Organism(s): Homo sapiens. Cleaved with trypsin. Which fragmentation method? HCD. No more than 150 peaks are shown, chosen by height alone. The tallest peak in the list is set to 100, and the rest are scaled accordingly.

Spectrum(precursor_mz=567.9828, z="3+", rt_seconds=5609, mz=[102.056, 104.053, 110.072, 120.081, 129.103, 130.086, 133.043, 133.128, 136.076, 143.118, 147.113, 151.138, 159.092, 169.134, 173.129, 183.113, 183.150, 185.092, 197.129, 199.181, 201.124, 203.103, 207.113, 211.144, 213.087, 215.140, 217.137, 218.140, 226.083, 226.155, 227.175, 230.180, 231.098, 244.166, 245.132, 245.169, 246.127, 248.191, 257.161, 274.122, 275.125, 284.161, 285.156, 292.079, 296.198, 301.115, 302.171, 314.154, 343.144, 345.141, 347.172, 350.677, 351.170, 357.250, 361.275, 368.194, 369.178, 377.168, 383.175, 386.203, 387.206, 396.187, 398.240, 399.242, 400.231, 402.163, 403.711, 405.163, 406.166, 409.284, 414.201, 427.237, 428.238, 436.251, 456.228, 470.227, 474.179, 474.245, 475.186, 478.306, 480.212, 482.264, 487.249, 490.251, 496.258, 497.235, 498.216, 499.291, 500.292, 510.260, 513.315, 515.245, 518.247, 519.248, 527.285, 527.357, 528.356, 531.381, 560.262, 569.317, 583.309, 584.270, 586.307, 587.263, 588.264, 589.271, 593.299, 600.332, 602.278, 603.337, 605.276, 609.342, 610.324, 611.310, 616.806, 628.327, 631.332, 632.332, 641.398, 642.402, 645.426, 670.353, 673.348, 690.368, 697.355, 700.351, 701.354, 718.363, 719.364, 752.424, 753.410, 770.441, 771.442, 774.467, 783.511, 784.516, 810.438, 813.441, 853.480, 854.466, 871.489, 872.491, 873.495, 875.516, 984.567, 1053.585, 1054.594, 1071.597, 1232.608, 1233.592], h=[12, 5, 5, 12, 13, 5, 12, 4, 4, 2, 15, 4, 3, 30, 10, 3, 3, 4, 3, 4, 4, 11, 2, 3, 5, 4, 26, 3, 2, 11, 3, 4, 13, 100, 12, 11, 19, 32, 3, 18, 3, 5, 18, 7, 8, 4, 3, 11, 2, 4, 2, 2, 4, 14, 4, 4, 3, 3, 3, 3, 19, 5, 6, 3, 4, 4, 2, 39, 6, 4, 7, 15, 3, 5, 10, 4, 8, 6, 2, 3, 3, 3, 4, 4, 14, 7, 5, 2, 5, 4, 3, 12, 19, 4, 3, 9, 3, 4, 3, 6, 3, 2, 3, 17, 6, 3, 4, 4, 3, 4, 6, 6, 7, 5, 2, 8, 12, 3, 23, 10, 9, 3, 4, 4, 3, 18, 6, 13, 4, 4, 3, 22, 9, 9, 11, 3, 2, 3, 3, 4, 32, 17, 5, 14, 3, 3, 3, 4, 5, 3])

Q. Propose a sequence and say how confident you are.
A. LMC[+57.0215]LLSITENGLIPK
Estimated confidence: confident

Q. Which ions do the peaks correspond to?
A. 244.166 (y2+), 405.163 (b3+), 871.489 (y8+), 217.137 (a2+), 641.398 (y6+), 770.441 (y7+), 246.127 (int. C[+57.0215]L-CO), 518.247 (b4+), 387.206 (int. C[+57.0215]LL), 274.122 (int. C[+57.0215]L), 700.351 (b6-H2O+), 285.156 (int. NGL), 872.491 (y8+ M+1), 147.113 (y1+), 357.250 (y3+), 129.103 (y1-H2O+), 718.363 (b6+), 231.098 (int. TE), 102.056 (imm(E)), 245.132 (b2+), 631.332 (b5+), 133.043 (imm(C(cam))), 245.169 (y2+ M+1), 203.103 (int. TE-CO), 226.155 (y2-H2O+), 173.129 (int. LS-CO), 642.402 (y6+ M+1), 771.442 (y7+ M+1), 527.357 (y5+), 292.079 (int. MC[+57.0215]), 414.201 (int. ENGL), 406.166 (b3+ M+1), 701.354 (b6-H2O+ M+1), 398.240 (int. NGLI), 213.087 (int. TE-H2O), 873.495 (y8+ M+2), 436.251 (y8++), 130.086 (y1-NH3+), 1232.608 (b11+), 104.053 (imm(M)), 284.161 (int. SIT-H2O), 201.124 (int. LS), 199.181 (int. LL-CO), 490.251 (a4+), 215.140 (int. IT), 690.368 (a6+), 603.337 (a5+), 519.248 (b4+ M+1), 719.364 (b6+ M+1), 752.424 (y7-H2O+), 345.141 (int. TEN), 854.466 (y8-NH3+), 402.163 (int. TENG), 1071.597 (y10+), 301.115 (int. ENG), 632.332 (b5+ M+1), 528.356 (y5+ M+1), 211.144 (int. IP), 984.567 (y9+), 813.441 (b7-H2O+), 853.480 (y8-H2O+), 197.129 (int. IT-H2O), 302.171 (int. SIT), 753.410 (y7-NH3+), 1053.585 (y10-H2O+), 183.150 (int. IP-CO), 227.175 (int. LL), 183.113 (int. LS-H2O), 399.242 (int. NGLI M+1), 218.140 (a2+ M+1), 377.168 (a3+), 1054.594 (y10-H2O+ M+1), 275.125 (int. C[+57.0215]L M+1)

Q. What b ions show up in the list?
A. b2, b3, b4, b5, b6 and b11.

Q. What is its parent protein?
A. Vacuolar protein sorting-associated protein 33B (VPS33B, Q9H267), residues 399 to 413.

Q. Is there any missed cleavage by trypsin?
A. Zero.

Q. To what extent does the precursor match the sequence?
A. Theory gives m/z 567.9808; the error is then +3.6 ppm.